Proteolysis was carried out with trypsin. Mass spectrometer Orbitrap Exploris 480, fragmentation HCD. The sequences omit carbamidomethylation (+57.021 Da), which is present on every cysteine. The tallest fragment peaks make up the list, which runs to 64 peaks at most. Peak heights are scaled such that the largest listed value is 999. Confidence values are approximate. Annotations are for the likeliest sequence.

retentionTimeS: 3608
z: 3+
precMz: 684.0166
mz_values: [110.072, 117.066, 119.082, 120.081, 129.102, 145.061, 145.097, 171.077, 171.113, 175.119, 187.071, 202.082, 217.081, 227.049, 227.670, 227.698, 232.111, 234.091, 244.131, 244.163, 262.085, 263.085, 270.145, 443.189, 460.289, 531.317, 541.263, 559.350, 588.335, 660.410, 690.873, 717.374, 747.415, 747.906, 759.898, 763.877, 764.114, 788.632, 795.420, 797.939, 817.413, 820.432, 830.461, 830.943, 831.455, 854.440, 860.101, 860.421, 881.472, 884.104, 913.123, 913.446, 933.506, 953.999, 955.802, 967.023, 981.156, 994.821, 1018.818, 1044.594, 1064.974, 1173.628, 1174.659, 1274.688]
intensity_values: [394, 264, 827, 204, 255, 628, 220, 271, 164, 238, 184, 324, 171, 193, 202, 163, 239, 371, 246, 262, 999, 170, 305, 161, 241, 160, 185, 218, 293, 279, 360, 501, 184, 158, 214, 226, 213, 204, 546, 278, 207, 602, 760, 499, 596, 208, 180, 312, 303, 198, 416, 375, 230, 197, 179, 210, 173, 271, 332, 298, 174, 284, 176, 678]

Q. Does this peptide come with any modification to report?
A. No modification to report.

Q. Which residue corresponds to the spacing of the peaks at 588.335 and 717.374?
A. That is a gap of 129.039, so it matches glutamate (E) (residue mass 129.043).

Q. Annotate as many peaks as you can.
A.
244.163: y2+ +PK
588.335: y5+ +TDK
717.374: y6+ +E
830.461: y7+ +I
1044.594: y9+ +TI
1173.628: y10+ +E
1274.688: y11+ +T
759.898: y13++ +MI
795.420: y14++ +A
830.943: y15++ +A
881.472: y16++ +T
145.061: b2+ +SG
202.082: b3+ +G
129.102: y1-H2O+
443.189: b6-H2O+
117.066: a2+
244.131: internal-TAA

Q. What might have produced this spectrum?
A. SGGSTAAMITETIIETDKPK (prob. 99%)